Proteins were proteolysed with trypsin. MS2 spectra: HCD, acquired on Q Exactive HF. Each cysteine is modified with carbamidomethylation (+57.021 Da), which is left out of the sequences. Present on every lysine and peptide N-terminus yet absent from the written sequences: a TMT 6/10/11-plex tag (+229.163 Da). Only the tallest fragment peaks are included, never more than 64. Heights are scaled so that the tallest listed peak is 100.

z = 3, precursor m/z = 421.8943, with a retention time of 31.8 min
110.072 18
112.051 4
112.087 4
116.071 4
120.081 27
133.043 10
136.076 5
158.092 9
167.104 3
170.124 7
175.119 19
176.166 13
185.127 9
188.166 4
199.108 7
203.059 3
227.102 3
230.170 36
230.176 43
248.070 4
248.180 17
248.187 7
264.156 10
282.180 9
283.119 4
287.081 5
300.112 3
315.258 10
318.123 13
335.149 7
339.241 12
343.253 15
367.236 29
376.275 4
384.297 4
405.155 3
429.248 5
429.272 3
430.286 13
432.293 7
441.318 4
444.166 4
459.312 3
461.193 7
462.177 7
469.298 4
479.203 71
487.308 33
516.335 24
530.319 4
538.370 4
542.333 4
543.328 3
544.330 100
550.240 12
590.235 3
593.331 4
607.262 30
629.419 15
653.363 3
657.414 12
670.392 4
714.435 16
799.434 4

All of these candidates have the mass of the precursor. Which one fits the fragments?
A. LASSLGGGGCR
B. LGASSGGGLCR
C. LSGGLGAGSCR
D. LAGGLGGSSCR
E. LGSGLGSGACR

Choose C, LSGGLGAGSCR. For the b and y ions, the match counts are 3 for A, 3 for B, 11 for C, 3 for D and 9 for E.

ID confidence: near certain
Marked peaks: y1 (175.119) | y2 (335.149) | y4 (479.203) | y5 (550.240) | y6 (607.262) | b1 (343.253) | b2 (430.286) | b3 (487.308) | b4 (544.330) | b5 (657.414) | b6 (714.435) | y1-NH3 (158.092) | y2-NH3 (318.123) | y3-NH3 (405.155) | y4-H2O (461.193) | y4-NH3 (462.177) | y6-NH3 (590.235) | b3-H2O (469.298) | a1 (315.258) | a3 (459.312) | a4 (516.335) | a5 (629.419) | internal SC (248.070) | imm. R-NH3 (112.087) | imm. C(cam) (133.043) | cleaved tag (230.170)